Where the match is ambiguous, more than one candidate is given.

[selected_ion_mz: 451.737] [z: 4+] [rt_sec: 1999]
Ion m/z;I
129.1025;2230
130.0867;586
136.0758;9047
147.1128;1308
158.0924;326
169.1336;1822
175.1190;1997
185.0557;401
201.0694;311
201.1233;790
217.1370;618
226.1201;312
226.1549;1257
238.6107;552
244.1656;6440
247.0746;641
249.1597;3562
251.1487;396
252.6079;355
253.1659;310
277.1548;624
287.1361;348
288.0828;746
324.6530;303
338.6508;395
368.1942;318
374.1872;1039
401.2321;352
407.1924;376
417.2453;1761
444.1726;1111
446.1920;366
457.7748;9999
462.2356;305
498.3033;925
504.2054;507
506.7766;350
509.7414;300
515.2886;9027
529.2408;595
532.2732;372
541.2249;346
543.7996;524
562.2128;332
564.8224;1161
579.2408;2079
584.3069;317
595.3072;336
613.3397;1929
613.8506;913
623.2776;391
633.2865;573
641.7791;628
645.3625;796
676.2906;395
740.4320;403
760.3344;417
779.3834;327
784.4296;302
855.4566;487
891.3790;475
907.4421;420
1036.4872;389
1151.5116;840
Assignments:
m/z 136.0758: imm(Y)
m/z 158.0924: y1-NH3
m/z 175.1190: y1
m/z 287.1361: y2-NH3
m/z 288.0828: DD(+57.02) internal
m/z 338.6508: b5²⁺
m/z 401.2321: y6²⁺
m/z 407.1924: b3
m/z 417.2453: y3
m/z 457.7748: y7²⁺
m/z 498.3033: DLRL internal
m/z 506.7766: y8-NH3²⁺
m/z 515.2886: y8²⁺
m/z 532.2732: y4
m/z 562.2128: b4-NH3
m/z 564.8224: y9²⁺
m/z 579.2408: b4
m/z 645.3625: y5
m/z 676.2906: b5
m/z 784.4296: y6-NH3
What it could be:
#1 YKDD(+57.02)PVDLRLDIER - 40%
#2 (+57.02)-YKDDPVDLRLDIER - 35%
#3 YK(+57.02)DDPVDLRLDIER - 5%
Positional isomers that this scan does not fully resolve.
Protein match: Thyroid hormone receptor-associated protein 3 (THRAP3, Q9Y2W1)
Organism: Homo sapiens

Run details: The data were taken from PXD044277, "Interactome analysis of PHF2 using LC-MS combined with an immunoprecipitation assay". Taxonomy: Homo sapiens. Recorded for this sample: strain: HepG2; material: cells; genotype: overexpression of Flag/SBP-tagged PHF2; extract: anti-Flag affinity pull-down; treatment: bait: Flag/SBP-PHF2. The digestion used trypsin. Precursors were fragmented using HCD; instrument: Q Exactive.